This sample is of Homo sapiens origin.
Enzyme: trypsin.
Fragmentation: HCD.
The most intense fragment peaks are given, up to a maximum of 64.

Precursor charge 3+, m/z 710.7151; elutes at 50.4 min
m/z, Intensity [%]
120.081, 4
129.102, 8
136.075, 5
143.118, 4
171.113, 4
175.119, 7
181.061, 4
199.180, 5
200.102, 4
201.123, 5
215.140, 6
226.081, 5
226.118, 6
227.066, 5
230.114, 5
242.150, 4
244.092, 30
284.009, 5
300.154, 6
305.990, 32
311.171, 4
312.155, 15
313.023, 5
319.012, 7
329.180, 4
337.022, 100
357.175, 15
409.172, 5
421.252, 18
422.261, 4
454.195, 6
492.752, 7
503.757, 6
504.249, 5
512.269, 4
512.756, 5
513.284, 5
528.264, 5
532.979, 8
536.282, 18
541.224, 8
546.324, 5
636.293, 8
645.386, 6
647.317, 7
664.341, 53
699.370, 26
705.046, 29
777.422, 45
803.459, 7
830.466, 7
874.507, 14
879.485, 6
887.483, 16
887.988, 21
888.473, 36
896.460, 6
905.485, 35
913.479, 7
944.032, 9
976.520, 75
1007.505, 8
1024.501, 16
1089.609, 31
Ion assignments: 175.119: y1, 421.252: y3, 536.282: y4, 664.341: y5, 777.422: y6, 905.485: y7, 976.520: y8, 1089.609: y9, 830.466: y14(2+), 887.483: y15(2+), 944.032: y16(2+), 244.092: b2, 357.175: b3, 913.479: b8, 647.317: y5-17, 888.473: y7-17, 226.081: b2-18, 227.066: b2-17, 454.195: b4-17, 541.224: b5-17, 896.460: b8-17, 1024.501: b9-17, 512.269: b9-18(2+), 512.756: b9-17(2+), 329.180: a3, 705.046: prec-17(3+), 200.102: internal AQ, 201.123: internal SL, 242.150: internal QI, 120.081: immonium F, 887.988: y15(2+) 13C
Possible peptides:
#1 QDINSLNKQIAQLQDFVR [99%]
Modified residues: none
Elemental formula: C92H152N28O30
Precursor mass error: +0.3 ppm
Matched intensity: 61%
Bond coverage: 12 of 17
Taxon: Homo sapiens
Measured neutral mass: 2129.123 Da
Order not shown by the fragments: Q1-D2, S5-K8, F16-V17